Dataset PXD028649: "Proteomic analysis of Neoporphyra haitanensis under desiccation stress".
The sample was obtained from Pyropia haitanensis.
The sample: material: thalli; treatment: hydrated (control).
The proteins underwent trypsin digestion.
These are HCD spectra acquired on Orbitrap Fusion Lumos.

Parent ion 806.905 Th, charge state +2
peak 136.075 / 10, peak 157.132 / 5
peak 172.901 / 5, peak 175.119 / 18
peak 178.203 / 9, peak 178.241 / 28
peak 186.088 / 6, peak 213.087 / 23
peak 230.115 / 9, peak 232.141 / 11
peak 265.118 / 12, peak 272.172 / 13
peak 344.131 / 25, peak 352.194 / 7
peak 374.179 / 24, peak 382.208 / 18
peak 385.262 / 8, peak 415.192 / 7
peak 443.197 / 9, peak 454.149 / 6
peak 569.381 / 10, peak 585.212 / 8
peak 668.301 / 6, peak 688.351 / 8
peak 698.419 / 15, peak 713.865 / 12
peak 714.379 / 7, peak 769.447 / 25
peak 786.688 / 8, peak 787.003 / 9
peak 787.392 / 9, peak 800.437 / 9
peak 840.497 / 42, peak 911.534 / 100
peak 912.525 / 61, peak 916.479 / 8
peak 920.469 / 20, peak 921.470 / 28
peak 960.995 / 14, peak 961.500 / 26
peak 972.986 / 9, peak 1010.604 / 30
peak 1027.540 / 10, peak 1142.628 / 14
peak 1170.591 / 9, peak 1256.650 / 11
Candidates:
1. DGSPDMVAAAEAILPR (confident, 99%)
Modified residues: none; Chemical formula: C68H113N19O24S; Calculated monoisotopic mass: 1611.7927 Da; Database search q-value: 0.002; Neutral mass: 1611.795 Da; Residues whose order the peaks leave open: D1-P4, D5-M6, A12-I13
Fragment assignments: 175.119 (y1) | 272.172 (y2) | 385.262 (y3) | 443.197 (internal PDMV) | 454.149 (b5-H2O) | 569.381 (y5) | 698.419 (y6) | 769.447 (y7) | 840.497 (y8) | 911.534 (y9) | 1010.604 (y10) | 1256.650 (y12)